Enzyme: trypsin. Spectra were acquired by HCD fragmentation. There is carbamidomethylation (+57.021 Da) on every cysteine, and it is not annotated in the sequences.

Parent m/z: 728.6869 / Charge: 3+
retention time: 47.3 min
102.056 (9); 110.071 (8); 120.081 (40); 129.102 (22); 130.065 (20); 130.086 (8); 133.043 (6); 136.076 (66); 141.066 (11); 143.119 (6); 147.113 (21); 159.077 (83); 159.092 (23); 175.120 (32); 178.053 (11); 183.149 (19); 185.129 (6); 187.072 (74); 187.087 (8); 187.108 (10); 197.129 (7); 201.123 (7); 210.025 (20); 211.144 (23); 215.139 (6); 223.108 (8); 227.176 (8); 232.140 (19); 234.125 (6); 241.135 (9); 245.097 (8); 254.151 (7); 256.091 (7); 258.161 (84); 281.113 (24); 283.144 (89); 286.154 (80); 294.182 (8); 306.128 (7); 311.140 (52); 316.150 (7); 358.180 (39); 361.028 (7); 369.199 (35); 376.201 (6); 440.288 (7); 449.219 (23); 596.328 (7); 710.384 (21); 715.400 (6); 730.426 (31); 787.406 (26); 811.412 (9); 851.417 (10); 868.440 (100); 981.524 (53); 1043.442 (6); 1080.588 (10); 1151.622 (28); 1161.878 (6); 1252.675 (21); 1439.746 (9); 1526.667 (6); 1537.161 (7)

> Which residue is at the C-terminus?
R, arginine.

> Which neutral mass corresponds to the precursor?
First m/z − 1.00728, then × 3: 2183.039 Da.

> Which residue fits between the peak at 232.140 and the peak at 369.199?
Delta = 137.059; match: histidine (H) (residue mass 137.059).

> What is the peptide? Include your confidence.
{"DASDPLM(ox)WTAVIGTNNIHGR": "confident, 99%"}

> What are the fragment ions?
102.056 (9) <?>; 110.071 (8) <Imm-H>; 120.081 (40) <?>; 129.102 (22) <?>; 130.065 (20) <?>; 130.086 (8) <?>; 133.043 (6) <?>; 136.076 (66) <?>; 141.066 (11) <?>; 143.119 (6) <?>; 147.113 (21) <?>; 159.077 (83) <a2>; 159.092 (23) <Imm-W>; 175.120 (32) <y1>; 178.053 (11) <?>; 183.149 (19) <?>; 185.129 (6) <?>; 187.072 (74) <b2>; 187.087 (8) <?>; 187.108 (10) <?>; 197.129 (7) <?>; 201.123 (7) <?>; 210.025 (20) <?>; 211.144 (23) <?>; 215.139 (6) <?>; 223.108 (8) <?>; 227.176 (8) <?>; 232.140 (19) <y2>; 234.125 (6) <?>; 241.135 (9) <?>; 245.097 (8) <?>; 254.151 (7) <?>; 256.091 (7) <b3-H2O>; 258.161 (84) <?>; 281.113 (24) <?>; 283.144 (89) <?>; 286.154 (80) <?>; 294.182 (8) <?>; 306.128 (7) <?>; 311.140 (52) <?>; 316.150 (7) <?>; 358.180 (39) <internal PLM(ox)>; 361.028 (7) <?>; 369.199 (35) <y3>; 376.201 (6) <?>; 440.288 (7) <?>; 449.219 (23) <?>; 596.328 (7) <y5>; 710.384 (21) <?>; 715.400 (6) <?>; 730.426 (31) <?>; 787.406 (26) <?>; 811.412 (9) <y7>; 851.417 (10) <y8-NH3>; 868.440 (100) <y8>; 981.524 (53) <y9>; 1043.442 (6) <?>; 1080.588 (10) <y10>; 1151.622 (28) <y11>; 1161.878 (6) <?>; 1252.675 (21) <y12>; 1439.746 (9) <?>; 1526.667 (6) <?>; 1537.161 (7) <?>